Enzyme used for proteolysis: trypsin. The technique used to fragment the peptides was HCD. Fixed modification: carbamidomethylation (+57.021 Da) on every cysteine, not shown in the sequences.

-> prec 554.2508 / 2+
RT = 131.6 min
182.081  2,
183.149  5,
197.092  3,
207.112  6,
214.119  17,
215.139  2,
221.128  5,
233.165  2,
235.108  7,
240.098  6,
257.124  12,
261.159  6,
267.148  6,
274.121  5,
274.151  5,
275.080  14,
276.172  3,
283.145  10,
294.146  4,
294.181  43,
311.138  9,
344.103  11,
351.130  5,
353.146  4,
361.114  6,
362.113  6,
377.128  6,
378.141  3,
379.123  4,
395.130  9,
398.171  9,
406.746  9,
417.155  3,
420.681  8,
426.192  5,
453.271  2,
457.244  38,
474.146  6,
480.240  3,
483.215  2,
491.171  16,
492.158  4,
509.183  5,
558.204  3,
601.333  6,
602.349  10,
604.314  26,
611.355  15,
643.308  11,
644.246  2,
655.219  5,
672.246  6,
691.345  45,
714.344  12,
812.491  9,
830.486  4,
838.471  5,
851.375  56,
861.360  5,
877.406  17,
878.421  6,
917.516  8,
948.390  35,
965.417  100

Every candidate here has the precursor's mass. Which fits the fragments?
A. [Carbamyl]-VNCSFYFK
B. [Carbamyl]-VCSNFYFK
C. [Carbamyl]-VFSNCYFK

A fits best. Matched ions (b and y): 10 for A, 5 for B and 4 for C.

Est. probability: 99%
Marked peaks: 965.417 y7 | 851.375 y6 | 691.345 y5 | 294.181 y2 | 457.244 y3 | 948.390 y7-NH3 | 604.314 y4 | 275.080 internal-NC | 257.124 b2 | 344.103 internal-NCS-H2O | 283.145 internal-FY-CO | 311.138 internal-FY | 398.171 internal-SFY | 235.108 internal-SF | 240.098 b2-NH3 | 207.112 internal-SF-CO | 362.113 internal-NCS | 509.183 internal-NCSF | 426.192 y6^2 | 294.146 y4-NH3^2 | 276.172 y2-H2O | 558.204 internal-CSFY | 417.155 b3 | 483.215 y7^2